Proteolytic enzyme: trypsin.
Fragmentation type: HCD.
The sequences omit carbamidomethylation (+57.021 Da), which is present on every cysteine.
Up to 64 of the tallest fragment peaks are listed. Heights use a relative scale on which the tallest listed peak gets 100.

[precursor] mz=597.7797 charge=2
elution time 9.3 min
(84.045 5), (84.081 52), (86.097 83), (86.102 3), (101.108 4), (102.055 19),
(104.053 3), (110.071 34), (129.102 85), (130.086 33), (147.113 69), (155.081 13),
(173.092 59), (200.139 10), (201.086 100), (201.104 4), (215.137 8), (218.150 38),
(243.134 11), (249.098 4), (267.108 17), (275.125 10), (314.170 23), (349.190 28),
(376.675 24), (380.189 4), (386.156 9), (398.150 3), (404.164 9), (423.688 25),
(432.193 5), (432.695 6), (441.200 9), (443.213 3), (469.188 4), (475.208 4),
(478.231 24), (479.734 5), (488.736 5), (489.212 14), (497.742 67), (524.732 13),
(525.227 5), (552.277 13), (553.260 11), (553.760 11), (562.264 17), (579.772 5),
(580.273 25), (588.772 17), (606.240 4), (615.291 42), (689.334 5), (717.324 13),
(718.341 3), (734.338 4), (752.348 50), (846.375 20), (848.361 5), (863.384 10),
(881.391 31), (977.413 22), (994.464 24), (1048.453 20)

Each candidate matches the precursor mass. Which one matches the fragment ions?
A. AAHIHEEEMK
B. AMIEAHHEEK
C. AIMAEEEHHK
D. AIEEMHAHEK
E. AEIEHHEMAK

AEIEHHEMAK, option E. Looking at matched b and y ions, we get 4 for A, 4 for B, 4 for C, 10 for D and 23 for E.

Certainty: high, 99%
Fragment assignments: 201.086 = b2 | 129.102 = y1-H2O | 86.097 = L/I immonium | 147.113 = y1 | 497.742 = y8++ | 173.092 = a2 | 84.081 = K-NH3 immonium | 752.348 = y6 | 615.291 = y5 | 218.150 = y2 | 110.071 = H immonium | 130.086 = y1-NH3 | 881.391 = y7 | 349.190 = y3 | 423.688 = b7++ | 580.273 = b5 | 994.464 = y8 | 376.675 = y6++ | 478.231 = y4 | 314.170 = b3 | 977.413 = b8 | 846.375 = b7 | 1048.453 = b9 | 102.055 = E immonium | 588.772 = prec-H2O++ | 562.264 = y9++ | 267.108 = internal EH | 489.212 = b8++ | 524.732 = b9++ | 717.324 = b6 | 552.277 = a5 | 553.760 = y9-H2O++ isotope | 243.134 = internal EI | 553.260 = y9-H2O++ | 863.384 = y7-H2O | 275.125 = internal HH | 200.139 = y2-H2O | 441.200 = y7++ | 404.164 = internal EHH | 386.156 = internal EHH-H2O | 215.137 = internal EI-CO | 432.695 = y7-H2O++ isotope | 432.193 = y7-H2O++ | 689.334 = a6 | 488.736 = y8-H2O++ | 84.045 = E-H2O immonium | 249.098 = internal EH-H2O | 101.108 = K immonium | 469.188 = internal HEMA | 734.338 = y6-H2O | 104.053 = M immonium | 443.213 = b4 | 398.150 = internal HEM